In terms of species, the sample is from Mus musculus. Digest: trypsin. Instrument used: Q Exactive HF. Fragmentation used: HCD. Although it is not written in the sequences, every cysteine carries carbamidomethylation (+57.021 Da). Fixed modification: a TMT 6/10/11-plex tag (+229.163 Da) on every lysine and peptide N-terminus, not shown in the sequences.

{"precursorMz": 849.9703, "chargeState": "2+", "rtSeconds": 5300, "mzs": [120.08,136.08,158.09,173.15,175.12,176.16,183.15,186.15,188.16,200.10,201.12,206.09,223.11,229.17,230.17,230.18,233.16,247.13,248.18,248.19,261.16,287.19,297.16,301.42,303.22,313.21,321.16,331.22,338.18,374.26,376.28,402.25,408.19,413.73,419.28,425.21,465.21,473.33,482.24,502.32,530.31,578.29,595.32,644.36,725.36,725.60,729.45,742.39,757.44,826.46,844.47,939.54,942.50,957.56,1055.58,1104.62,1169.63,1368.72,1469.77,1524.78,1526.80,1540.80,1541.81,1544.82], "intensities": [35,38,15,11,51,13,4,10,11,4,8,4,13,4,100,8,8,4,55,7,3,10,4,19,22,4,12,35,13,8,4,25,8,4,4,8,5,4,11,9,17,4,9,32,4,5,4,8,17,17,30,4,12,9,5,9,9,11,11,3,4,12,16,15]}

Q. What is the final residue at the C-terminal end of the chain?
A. Residue: arginine (R).

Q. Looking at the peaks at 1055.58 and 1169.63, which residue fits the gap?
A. A difference of 114.05 is observed; it matches asparagine (N), residue mass 114.04.

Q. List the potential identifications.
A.
1) TAQNLSIFLGSYR, 0.99

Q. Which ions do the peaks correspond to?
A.
* 175.12 = y1
* 338.18 = y2
* 425.21 = y3
* 482.24 = y4
* 595.32 = y5
* 742.39 = y6
* 942.50 = y8
* 1055.58 = y9
* 1169.63 = y10
* 1368.72 = y12
* 331.22 = b1
* 402.25 = b2
* 530.31 = b3
* 644.36 = b4
* 757.44 = b5
* 844.47 = b6
* 957.56 = b7
* 1104.62 = b8
* 158.09 = y1-NH3
* 321.16 = y2-NH3
* 408.19 = y3-NH3
* 465.21 = y4-NH3
* 578.29 = y5-NH3
* 725.36 = y6-NH3
* 826.46 = b6-H2O
* 939.54 = b7-H2O
* 303.22 = a1
* 374.26 = a2
* 502.32 = a3
* 729.45 = a5
* 200.10 = internal-AQ
* 201.12 = internal-LS
* 233.16 = internal-IF-CO
* 261.16 = internal-IF
* 120.08 = immonium F
* 136.08 = immonium Y
* 230.17 = whole tag

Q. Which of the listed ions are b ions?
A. b1, b2, b3, b4, b5, b6, b7 and b8.

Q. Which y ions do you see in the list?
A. y1, y2, y3, y4, y5, y6, y8, y9, y10 and y12.

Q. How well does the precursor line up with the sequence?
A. Referenced to the computed m/z of 849.9725, the error is -2.5 ppm.